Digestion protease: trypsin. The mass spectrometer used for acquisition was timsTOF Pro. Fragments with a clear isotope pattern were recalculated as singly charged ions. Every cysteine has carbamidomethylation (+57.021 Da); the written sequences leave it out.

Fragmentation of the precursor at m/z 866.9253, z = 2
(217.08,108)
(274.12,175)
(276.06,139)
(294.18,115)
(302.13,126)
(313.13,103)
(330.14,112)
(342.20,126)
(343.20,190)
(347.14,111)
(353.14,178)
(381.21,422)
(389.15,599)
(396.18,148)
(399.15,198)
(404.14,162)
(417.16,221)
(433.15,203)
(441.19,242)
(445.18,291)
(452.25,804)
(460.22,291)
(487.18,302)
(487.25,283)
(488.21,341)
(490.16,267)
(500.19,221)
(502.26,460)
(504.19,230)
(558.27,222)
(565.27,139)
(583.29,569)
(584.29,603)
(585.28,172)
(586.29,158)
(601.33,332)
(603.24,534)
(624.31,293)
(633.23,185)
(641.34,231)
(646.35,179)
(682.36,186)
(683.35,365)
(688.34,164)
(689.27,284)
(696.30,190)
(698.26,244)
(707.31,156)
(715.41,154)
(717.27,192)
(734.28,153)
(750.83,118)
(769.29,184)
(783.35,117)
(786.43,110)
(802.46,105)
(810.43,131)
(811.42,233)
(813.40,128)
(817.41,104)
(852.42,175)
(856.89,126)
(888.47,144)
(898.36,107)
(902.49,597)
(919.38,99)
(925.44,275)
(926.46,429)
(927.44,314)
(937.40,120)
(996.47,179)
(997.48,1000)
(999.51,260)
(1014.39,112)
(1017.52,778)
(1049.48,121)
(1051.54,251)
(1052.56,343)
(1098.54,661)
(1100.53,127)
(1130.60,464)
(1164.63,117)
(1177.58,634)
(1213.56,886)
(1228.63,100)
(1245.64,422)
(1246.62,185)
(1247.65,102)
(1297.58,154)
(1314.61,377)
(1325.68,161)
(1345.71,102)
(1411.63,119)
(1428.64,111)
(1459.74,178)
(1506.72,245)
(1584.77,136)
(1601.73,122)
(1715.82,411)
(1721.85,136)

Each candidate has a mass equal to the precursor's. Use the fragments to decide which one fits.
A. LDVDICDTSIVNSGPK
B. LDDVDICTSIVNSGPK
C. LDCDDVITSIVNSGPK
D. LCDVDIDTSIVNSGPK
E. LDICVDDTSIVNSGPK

Option D, LCDVDIDTSIVNSGPK. Matched b and y fragment ions: 4 for A, 3 for B, 4 for C, 11 for D and 5 for E.

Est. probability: 0.99
Annotated peaks: 502.26 (y_5); 601.33 (y_6); 902.49 (y_9); 1017.52 (y_10); 1130.60 (y_11); 1245.64 (y_12); 1459.74 (y_14); 274.12 (b_2); 389.15 (b_3); 488.21 (b_4); 603.24 (b_5); 584.29 (y_6-NH3); 999.51 (y_10-H2O); 1228.63 (y_12-NH3); 1601.73 (y_15-H2O); 1213.56 (b_11-H2O); 460.22 (a_4); 490.16 (int. CDVD)